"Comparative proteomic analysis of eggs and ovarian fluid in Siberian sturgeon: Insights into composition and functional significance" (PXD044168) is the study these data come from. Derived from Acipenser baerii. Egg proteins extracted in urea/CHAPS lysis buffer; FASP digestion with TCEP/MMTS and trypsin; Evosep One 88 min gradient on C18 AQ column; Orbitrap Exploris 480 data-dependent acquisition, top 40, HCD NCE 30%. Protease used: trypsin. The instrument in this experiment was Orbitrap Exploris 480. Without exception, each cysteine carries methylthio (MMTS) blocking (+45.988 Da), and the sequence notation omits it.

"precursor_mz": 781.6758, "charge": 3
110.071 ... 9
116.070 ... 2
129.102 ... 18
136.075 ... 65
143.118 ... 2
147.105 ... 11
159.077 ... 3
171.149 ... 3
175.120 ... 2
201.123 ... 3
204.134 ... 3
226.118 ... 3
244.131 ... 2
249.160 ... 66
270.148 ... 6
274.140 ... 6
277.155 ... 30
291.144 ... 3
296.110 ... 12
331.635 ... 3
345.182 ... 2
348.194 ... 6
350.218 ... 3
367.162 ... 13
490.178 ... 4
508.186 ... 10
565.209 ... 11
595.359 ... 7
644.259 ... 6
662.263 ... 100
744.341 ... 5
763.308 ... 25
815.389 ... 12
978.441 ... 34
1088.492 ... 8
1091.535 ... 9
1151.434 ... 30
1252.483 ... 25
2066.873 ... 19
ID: YLATDKDGNITGDSETPGPDCK
Conf.: 0.90
Mods: only the fixed ones | Chemical formula: C96H151N25O39S2 | Monoisotopic mass: 2342.0042 Da | Matched intensity: 85% | Cleavages seen: 10 of 21 | Order not fixed by the main ion series: Y1-L2, T4-N9, G12-E15, P19-D20, C21-K22
Fragment ions: {"129.102": "y_1-H2O", "136.075": "imm. Y", "159.077": "internal TG", "244.131": "internal DK", "249.160": "a_2", "277.155": "b_2", "296.110": "y_2", "331.635": "y_6^2+", "348.194": "b_3", "367.162": "internal PGPD", "490.178": "y_4-H2O", "508.186": "y_4", "565.209": "y_5", "644.259": "y_6-H2O", "662.263": "y_6", "763.308": "y_7", "978.441": "b_9", "1091.535": "b_10", "1151.434": "y_11", "1252.483": "y_12", "2066.873": "y_20"}